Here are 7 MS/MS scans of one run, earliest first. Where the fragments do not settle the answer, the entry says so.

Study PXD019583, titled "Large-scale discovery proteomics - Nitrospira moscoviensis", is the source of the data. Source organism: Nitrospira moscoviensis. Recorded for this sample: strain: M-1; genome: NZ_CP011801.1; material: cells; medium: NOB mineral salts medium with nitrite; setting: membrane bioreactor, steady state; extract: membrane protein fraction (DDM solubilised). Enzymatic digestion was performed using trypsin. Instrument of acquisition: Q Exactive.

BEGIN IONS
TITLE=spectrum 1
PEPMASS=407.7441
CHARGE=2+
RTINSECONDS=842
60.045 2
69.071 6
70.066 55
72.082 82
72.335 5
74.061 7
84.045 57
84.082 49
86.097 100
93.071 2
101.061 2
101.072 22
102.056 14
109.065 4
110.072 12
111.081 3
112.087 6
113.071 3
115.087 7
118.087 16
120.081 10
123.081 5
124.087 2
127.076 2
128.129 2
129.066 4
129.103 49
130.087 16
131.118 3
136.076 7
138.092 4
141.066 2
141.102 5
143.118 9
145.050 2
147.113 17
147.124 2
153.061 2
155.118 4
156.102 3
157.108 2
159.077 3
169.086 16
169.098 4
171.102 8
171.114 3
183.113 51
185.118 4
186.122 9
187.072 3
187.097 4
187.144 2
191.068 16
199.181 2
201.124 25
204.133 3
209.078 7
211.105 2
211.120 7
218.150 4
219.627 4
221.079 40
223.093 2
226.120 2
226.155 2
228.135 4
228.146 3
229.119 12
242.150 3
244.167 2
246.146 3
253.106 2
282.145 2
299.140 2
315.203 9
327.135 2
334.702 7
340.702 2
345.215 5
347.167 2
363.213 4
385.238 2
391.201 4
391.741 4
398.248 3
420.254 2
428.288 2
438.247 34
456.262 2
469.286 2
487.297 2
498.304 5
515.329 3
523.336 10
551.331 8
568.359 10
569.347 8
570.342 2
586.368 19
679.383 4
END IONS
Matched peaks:
118.087,y(1)
246.146,y(2)
515.329,y(4)
586.368,y(5)
229.119,b(2)
456.262,b(4)
569.347,b(5)
228.135,y(2)-H2O
498.304,y(4)-NH3
334.702,y(6)-NH3^2+
211.105,b(2)-H2O
282.145,b(3)-H2O
438.247,b(4)-H2O
219.627,b(4)-H2O^2+
551.331,b(5)-H2O
679.383,b(6)-H2O
102.056,a(1)
201.124,a(2)
469.286,internal ARIQ
72.082,imm. V
84.045,imm. E-H2O
86.097,imm. L/I
101.072,imm. Q
112.087,imm. R-NH3
Sequences that fit:
- EVARIQV, probability 90%

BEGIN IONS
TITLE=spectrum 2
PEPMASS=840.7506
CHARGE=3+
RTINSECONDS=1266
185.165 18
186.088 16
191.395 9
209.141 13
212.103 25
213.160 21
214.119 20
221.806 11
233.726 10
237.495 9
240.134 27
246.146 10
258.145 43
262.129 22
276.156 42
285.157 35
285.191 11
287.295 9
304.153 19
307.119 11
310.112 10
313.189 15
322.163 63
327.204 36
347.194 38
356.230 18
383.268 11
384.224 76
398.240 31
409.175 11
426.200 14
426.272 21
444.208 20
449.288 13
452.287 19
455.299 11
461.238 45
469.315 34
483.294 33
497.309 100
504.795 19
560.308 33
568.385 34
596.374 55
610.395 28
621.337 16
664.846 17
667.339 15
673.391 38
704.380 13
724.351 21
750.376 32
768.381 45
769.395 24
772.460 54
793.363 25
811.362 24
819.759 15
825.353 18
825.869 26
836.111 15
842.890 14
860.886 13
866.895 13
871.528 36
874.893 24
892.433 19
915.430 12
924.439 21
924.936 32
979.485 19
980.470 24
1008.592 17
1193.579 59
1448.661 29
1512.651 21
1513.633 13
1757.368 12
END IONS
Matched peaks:
276.156,y(2)
347.194,y(3)
461.238,y(4)
560.308,y(5)
673.391,y(6)
772.460,y(7)
871.528,y(8)
1008.592,y(9)
504.795,y(9)^2+
322.163,b(2)
667.339,b(5)
768.381,b(6)
979.485,b(8)
1193.579,b(10)
1512.651,b(13)
825.353,b(14)^2+
874.893,b(15)^2+
924.439,b(16)^2+
258.145,y(2)-H2O
444.208,y(4)-NH3
304.153,b(2)-H2O
750.376,b(6)-H2O
1448.661,b(13)-CH4SO
915.430,b(16)-H2O^2+
285.157,internal VNA
327.204,internal IVN
398.240,internal IVNA
426.200,internal PNVD
426.272,internal VIVN
449.288,internal HVVI
924.936,b(16)^2+ M+1
Sequences that fit:
- [+27.9949]-HRPTFTPNVDM[+15.9949]GDHVVIVNAEK, probability 70%
- another sequence or form, probability 30%

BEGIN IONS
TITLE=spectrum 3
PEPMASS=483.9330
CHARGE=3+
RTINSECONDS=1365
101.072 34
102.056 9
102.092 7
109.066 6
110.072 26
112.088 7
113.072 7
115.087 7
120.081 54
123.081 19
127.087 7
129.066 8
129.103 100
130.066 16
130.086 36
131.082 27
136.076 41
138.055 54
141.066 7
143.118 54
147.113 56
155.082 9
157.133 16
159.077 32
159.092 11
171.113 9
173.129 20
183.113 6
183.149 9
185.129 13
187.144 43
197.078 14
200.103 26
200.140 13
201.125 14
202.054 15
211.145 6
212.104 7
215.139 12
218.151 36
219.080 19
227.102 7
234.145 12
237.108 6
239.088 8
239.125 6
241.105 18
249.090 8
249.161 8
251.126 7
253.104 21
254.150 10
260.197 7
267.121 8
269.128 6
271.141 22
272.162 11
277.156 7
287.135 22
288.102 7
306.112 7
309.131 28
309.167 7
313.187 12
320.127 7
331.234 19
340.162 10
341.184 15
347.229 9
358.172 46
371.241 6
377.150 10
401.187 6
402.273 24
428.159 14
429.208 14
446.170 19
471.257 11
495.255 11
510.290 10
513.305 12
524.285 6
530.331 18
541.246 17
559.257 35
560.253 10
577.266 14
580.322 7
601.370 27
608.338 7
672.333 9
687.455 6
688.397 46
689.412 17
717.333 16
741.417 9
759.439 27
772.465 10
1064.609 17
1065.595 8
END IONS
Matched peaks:
147.113,y(1)
218.151,y(2)
331.234,y(3)
402.273,y(4)
530.331,y(5)
601.370,y(6)
688.397,y(7)
759.439,y(8)
219.080,b(2)
320.127,b(3)
377.150,b(4)
577.266,b(6)
129.103,y(1)-H2O
130.086,y(1)-NH3
200.140,y(2)-H2O
201.125,y(2)-NH3
513.305,y(5)-NH3
155.082,b(2)-CH4SO
559.257,b(6)-H2O
672.333,b(7)-H2O
254.150,internal TGL-H2O
271.141,internal AQA
272.162,internal TGL
287.135,internal SAQ
288.102,internal M[+15.9949]TG-H2O
306.112,internal M[+15.9949]TG
313.187,internal QAI
358.172,internal ASAQ
101.072,imm. Q
Sequences that fit:
- AM[+15.9949]TGLSLASAQAIAK as its M+1 isotope, probability 99%

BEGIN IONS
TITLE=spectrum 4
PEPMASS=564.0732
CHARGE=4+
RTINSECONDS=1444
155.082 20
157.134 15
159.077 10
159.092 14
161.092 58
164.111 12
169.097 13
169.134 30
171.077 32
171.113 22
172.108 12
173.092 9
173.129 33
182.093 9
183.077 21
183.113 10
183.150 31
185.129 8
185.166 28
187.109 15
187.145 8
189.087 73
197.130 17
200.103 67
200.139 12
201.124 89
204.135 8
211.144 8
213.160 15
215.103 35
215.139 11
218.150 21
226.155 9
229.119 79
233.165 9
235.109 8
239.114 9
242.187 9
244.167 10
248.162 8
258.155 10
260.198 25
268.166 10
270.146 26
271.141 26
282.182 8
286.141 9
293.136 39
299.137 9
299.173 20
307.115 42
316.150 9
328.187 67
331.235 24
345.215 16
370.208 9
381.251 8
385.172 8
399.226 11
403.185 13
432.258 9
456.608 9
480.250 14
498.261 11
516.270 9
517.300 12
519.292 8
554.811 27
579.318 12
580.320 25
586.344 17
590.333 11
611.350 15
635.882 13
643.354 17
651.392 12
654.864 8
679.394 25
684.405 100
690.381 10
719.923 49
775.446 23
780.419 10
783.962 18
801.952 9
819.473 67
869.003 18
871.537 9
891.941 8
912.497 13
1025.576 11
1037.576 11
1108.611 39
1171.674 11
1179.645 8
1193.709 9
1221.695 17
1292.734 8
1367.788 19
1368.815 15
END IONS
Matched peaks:
260.198,y(2)
331.235,y(3)
871.537,y(8)
1171.674,y(11)
586.344,y(11)^2+
635.882,y(12)^2+
1367.788,y(13)
684.405,y(13)^2+
456.608,y(13)^3+
719.923,y(14)^2+
783.962,y(15)^2+
819.473,y(16)^2+
869.003,y(17)^2+
189.087,b(2)
403.185,b(4)
516.270,b(5)
242.187,y(2)-H2O
775.446,y(15)-NH3^2+
171.077,b(2)-H2O
270.146,b(3)-H2O
385.172,b(4)-H2O
498.261,b(5)-H2O
161.092,a(2)
268.166,internal APV
271.141,internal AQA
299.173,internal VAQ
316.150,internal TVD
328.187,internal VDL
370.208,internal VAQA
399.226,internal DLVA
Sequences that fit:
- STVDLVAQAPVGKDRAALEAIK as its M+1 isotope, probability 99%

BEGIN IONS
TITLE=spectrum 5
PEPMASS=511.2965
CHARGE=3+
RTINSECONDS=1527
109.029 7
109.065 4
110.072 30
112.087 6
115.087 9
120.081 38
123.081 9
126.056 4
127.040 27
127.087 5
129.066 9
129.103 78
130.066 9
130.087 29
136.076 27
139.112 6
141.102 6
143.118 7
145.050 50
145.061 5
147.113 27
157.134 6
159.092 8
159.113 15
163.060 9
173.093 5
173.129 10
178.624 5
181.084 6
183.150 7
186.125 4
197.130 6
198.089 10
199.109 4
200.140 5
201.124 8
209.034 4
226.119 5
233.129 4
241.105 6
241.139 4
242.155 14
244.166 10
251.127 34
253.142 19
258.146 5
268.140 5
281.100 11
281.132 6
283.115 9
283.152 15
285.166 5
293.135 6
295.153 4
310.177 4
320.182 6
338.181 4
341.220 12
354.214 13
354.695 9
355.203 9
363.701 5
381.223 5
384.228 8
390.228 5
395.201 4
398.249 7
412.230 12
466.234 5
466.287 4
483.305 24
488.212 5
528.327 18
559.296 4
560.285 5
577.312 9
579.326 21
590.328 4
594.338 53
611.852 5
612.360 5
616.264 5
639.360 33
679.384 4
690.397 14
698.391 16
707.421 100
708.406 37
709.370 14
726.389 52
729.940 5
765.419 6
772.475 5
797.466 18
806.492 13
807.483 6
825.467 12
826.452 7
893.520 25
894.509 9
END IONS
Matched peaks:
147.113,y(1)
310.177,y(2)
594.338,y(4)
707.421,y(5)
354.214,y(5)^2+
806.492,y(6)
893.520,y(7)
199.109,b(2)
355.203,b(3)
412.230,b(4)
639.360,b(6)
320.182,b(6)^2+
726.389,b(7)
363.701,b(7)^2+
825.467,b(8)
611.852,b(11)^2+
129.103,y(1)-H2O
130.087,y(1)-NH3
577.312,y(4)-NH3
690.397,y(5)-NH3
338.181,b(3)-NH3
395.201,b(4)-NH3
709.370,b(7)-NH3
354.695,b(7)-H2O^2+
698.391,a(7)
797.466,a(8)
285.166,internal ARG
341.220,internal VLQ
398.249,internal LQR
112.087,imm. R-NH3
136.076,imm. Y
Sequences that fit:
- [+27.9949]-VARGVQSVLQRYK, probability 85%
- another sequence or form, probability 15%

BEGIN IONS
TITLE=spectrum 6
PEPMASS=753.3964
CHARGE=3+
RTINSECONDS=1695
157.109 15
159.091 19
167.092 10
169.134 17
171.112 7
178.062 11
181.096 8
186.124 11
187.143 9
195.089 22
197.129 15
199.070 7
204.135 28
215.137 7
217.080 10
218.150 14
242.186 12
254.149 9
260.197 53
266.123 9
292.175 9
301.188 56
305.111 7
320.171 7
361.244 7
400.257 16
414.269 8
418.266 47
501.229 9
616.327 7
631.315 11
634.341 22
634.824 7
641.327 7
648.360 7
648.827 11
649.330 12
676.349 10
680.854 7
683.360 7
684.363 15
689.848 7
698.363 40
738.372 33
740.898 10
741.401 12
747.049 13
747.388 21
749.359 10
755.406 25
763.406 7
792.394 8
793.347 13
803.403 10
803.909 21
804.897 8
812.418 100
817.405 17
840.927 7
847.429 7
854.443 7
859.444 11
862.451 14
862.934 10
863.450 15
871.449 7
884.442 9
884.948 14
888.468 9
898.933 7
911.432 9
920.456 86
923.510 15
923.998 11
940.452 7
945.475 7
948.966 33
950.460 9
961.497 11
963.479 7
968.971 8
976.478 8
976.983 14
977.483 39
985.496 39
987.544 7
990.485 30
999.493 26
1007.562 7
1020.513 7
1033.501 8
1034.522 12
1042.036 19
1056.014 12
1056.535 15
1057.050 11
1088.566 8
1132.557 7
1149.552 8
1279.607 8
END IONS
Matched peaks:
260.197,y(2)
361.244,y(3)
418.266,y(4)
634.341,y(6)
749.359,y(7)
862.451,y(8)
320.171,b(2)
676.349,b(5)
961.497,b(7)
648.827,b(10)^2+
698.363,b(11)^2+
812.418,b(13)^2+
862.934,b(14)^2+
920.456,b(15)^2+
948.966,b(16)^2+
999.493,b(17)^2+
242.186,y(2)-H2O
400.257,y(4)-H2O
616.327,y(6)-H2O
1042.036,y(18)-H2O^2+
1132.557,b(9)-NH3
1279.607,b(10)-NH3
689.848,b(11)-NH3^2+
803.403,b(13)-H2O^2+
803.909,b(13)-NH3^2+
940.452,b(16)-NH3^2+
990.485,b(17)-H2O^2+
292.175,a(2)
648.360,a(5)
747.049,parent-H2O^3+
747.388,parent-NH3^3+
171.112,internal GI
187.143,internal TL-CO
197.129,internal TL-H2O
199.070,internal DT-H2O
215.137,internal TL
217.080,internal DT
159.091,imm. W
649.330,b(10)^2+ M+1
863.450,y(8) M+1
Sequences that fit:
- RYWGIERSTFVIDTDGTLK as its M+1 isotope, probability 99%

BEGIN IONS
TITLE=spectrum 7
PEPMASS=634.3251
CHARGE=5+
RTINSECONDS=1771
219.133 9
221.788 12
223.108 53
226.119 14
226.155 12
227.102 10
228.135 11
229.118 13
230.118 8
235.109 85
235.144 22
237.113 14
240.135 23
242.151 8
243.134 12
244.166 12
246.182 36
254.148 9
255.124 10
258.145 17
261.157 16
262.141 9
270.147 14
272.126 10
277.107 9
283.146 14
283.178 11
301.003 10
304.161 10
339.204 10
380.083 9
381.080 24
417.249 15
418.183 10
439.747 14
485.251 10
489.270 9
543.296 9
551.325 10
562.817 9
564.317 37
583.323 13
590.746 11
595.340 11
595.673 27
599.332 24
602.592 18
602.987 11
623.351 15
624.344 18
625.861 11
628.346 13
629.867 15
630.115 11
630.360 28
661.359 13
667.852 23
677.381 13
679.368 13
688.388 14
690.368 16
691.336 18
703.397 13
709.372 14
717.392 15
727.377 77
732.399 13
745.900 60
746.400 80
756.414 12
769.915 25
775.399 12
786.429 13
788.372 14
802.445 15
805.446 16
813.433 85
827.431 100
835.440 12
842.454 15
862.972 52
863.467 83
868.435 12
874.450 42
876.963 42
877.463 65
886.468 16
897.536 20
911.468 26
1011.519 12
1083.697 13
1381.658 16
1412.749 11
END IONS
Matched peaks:
304.161,y(2)
417.249,y(3)
564.317,y(4)
727.377,y(5)
874.450,y(6)
1011.519,y(7)
1381.658,y(11)
691.336,y(11)^2+
788.372,y(13)^2+
235.109,b(2)
709.372,y(5)-H2O
886.468,b(8)-H2O
786.429,b(15)-H2O^2+
630.115,parent-H2O^5+
Sequences that fit:
- AYVTEAIRHGLAIGHGHGPTDHFYFLER as its M+3 isotope, probability 90%